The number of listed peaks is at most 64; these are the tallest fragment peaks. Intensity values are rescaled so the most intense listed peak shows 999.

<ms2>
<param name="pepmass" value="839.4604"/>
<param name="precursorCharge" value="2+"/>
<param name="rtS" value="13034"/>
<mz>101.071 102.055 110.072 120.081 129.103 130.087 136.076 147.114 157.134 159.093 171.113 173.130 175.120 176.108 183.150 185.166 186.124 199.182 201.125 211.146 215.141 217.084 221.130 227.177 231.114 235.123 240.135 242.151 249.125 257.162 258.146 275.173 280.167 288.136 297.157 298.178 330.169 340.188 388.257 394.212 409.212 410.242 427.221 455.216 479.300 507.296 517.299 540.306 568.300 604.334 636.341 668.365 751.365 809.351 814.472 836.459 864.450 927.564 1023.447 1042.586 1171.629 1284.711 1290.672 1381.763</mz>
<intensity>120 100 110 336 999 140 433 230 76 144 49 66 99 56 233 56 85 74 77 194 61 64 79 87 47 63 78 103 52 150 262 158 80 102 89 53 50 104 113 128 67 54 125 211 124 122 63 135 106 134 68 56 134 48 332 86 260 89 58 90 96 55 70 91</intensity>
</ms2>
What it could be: {"[-17.0265]-QGKPLEDLPLSELQK": "confident, 99%"}
Modified residues: cyclisation to pyroglutamate on the N-terminus
Formula: C75H124N18O25
Calculated mass: 1676.8985 Da
Matched intensity: 63%
Backbone bonds with an ion: 11 of 14
Explained peaks:
147.11: y1
275.17: y2
388.26: y3
517.30: y4
604.33: y5
814.47: y7
927.56: y8
1042.59: y9
1171.63: y10
1284.71: y11
1381.76: y12
297.16: b3
394.21: b4
507.30: b5
636.34: b6
751.37: b7
864.45: b8
1290.67: b12
129.10: y1-H2O
130.09: y1-NH3
257.16: y2-H2O
258.15: y2-NH3
479.30: a5
836.46: a8
280.17: internal PLS-H2O
298.18: internal PLS
330.17: internal LSE
340.19: internal PLE
427.22: internal PLSE
455.22: internal PLED
540.31: internal PLSEL
568.30: internal PLEDL
668.37: internal PLSELQ
101.07: Imm-Q
102.06: Imm-E

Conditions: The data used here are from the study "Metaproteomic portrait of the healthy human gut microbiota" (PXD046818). Fecal samples from existing datasets; LC-MS/MS data-dependent label-free acquisition on Orbitrap instruments, no subcellular or offline peptide fractionation; preparation per original studies. Protease for the digest: trypsin. Instrument: orbitrap; fragmentation: HCD.